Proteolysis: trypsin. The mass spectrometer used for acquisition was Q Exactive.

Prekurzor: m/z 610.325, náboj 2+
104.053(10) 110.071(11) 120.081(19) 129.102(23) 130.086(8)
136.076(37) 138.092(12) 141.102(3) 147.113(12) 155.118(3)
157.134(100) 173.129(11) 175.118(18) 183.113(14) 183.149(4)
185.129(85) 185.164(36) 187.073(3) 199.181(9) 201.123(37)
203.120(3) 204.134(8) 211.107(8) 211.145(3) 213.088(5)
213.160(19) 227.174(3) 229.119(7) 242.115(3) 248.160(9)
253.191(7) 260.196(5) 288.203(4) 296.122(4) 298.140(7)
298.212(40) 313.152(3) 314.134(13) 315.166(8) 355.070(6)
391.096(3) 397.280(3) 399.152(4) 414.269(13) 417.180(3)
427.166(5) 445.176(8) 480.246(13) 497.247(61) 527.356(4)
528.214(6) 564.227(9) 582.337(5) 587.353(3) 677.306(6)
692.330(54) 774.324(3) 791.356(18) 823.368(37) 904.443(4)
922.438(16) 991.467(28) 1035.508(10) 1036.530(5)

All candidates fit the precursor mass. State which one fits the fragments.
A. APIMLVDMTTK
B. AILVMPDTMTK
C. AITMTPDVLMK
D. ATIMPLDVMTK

It's B: AILVMPDTMTK. Matched ions (b and y): 4 for A, 11 for B, 3 for C and 2 for D.

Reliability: 99%
Marked peaks: 104.05 is Imm-M; 129.10 is y1-H2O; 130.09 is y1-NH3; 147.11 is y1; 157.13 is a2; 185.13 is b2; 185.16 is int(LV-CO); 199.18 is int(IL-CO); 213.09 is int(PD); 213.16 is int(LV); 227.17 is int(IL); 248.16 is y2; 296.12 is int(PDT-H2O); 298.14 is y5²⁺; 298.21 is b3; 314.13 is int(PDT); 397.28 is b4; 445.18 is int(MPDT); 480.25 is y4; 692.33 is y6; 823.37 is y7; 922.44 is y8; 1035.51 is y9